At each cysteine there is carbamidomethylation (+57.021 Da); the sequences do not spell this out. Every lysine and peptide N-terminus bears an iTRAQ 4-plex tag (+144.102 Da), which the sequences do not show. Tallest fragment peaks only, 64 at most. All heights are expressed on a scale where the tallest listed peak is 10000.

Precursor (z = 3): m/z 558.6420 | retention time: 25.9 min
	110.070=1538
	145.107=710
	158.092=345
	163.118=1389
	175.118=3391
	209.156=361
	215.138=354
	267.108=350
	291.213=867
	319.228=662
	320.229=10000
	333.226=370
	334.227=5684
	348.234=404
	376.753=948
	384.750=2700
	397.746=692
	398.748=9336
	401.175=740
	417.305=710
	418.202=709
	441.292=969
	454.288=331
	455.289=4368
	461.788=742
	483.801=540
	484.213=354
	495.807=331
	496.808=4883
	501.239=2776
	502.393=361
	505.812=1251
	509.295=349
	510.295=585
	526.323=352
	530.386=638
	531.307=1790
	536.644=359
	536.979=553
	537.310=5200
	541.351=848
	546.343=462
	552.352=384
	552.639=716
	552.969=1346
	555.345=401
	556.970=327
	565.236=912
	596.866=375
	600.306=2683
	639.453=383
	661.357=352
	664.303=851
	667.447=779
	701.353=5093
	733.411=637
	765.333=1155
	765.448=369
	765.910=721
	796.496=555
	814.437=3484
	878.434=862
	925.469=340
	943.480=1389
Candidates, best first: {"KLHELTVM[Oxidation]QDR": "99%"}
PTMs: oxidation on M8; Formula: C66[13C]6H124N20[15N]2O21S; Calculated monoisotopic mass: 1672.9174 Da; Error: -7.9 ppm; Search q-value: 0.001; Precursor neutral mass: 1672.904 Da
Matched peaks:
398.748: b4^2+
334.227: b3^2+
537.310: p-CH4SO^3+
701.353: y6-CH4SO
496.808: b6-H2O^2+
455.289: b5^2+
814.437: y7-CH4SO
175.118: y1
501.239: y4-CH4SO
600.306: y5-CH4SO
110.070: imm. H
943.480: y8-CH4SO
552.969: p-NH3^3+
505.812: b6^2+
565.236: y4
878.434: y7
664.303: y5
667.447: b3
401.175: y3-NH3
552.639: p-H2O^3+
145.107: tag ion
417.305: b1
418.202: y3
530.386: b2
546.343: b7-H2O^2+
555.345: b7^2+
639.453: a3
209.156: b1^2+
502.393: a2
215.138: internal-LT
267.108: internal-HE
158.092: y1-NH3

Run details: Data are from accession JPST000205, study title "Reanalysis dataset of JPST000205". Material from Homo sapiens was analysed. Sample conditions: strain: HCT116; material: cells; health: colorectal cancer; itraq mix: metastatic clone (116, 117) vs non-metastatic parent clone (114, 115). Peptides were generated by digestion with trypsin. MS used: LTQ Orbitrap Velos.